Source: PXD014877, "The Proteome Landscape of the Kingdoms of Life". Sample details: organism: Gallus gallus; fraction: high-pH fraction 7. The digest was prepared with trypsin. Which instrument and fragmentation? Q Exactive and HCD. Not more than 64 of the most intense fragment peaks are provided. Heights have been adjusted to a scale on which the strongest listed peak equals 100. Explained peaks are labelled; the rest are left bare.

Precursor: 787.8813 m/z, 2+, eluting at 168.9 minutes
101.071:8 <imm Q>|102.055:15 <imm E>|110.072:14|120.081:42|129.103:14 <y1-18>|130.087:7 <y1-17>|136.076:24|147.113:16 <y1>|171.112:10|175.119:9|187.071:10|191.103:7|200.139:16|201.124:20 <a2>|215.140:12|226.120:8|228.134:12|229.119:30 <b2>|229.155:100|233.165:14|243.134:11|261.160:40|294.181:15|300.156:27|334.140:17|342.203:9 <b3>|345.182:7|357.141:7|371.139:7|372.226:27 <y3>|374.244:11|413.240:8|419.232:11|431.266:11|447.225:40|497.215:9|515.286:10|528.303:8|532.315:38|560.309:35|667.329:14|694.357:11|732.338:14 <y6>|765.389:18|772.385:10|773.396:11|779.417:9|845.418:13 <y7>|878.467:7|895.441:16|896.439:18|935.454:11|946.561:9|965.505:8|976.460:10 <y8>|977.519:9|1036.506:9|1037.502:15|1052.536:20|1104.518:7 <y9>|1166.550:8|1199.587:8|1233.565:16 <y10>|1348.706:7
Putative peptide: DLIEQMINMDPQK [firm]
Error: +0.0 ppm
Matched intensity: 20%
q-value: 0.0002
From protein: Serine/threonine-protein kinase/endoribonuclease IRE1 (ERN1, A0A8V1AE45)
Protein positions: 795-807
Measured neutral mass: 1573.748 Da
Probably mixed in: VMHELGVELNAETYTDYVFK [z=3] - y2 294.181, b6 667.329, y6 772.385, b8 895.441, y7 935.454, y8 1036.506